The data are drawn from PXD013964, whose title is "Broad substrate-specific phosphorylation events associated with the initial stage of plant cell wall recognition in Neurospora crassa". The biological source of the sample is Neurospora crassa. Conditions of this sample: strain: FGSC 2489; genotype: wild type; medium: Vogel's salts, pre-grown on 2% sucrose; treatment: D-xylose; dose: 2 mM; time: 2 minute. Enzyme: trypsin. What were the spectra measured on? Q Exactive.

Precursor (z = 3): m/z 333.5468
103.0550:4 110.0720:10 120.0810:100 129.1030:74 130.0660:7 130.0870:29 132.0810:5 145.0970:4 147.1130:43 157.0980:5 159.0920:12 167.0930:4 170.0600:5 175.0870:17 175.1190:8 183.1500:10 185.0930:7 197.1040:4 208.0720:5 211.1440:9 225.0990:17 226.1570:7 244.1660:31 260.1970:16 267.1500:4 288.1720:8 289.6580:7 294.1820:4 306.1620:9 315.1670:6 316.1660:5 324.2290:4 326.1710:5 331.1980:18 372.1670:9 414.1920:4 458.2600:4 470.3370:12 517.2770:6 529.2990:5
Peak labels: 129.1030 is y1-H2O; 130.0870 is y1-NH3; 145.0970 is a2; 147.1130 is y1; 260.1970 is y2; 324.2290 is internal-PIL; 326.1710 is internal-LDP; 458.2600 is internal-TKLD; 470.3370 is y4; 529.2990 is b5
Proposed peptide: ATKLDPILK
Confidence: probable
Other possibilities: n/a
PTMs: none | Formula: C46H83N11O13 | Theoretical neutral mass: 997.6172 Da | Matched intensity: 36% | From protein: Oleate-induced peroxisomal protein (NCU06643, F5HDG5) | Position in protein: 110-118 | Neutral mass: 997.619 Da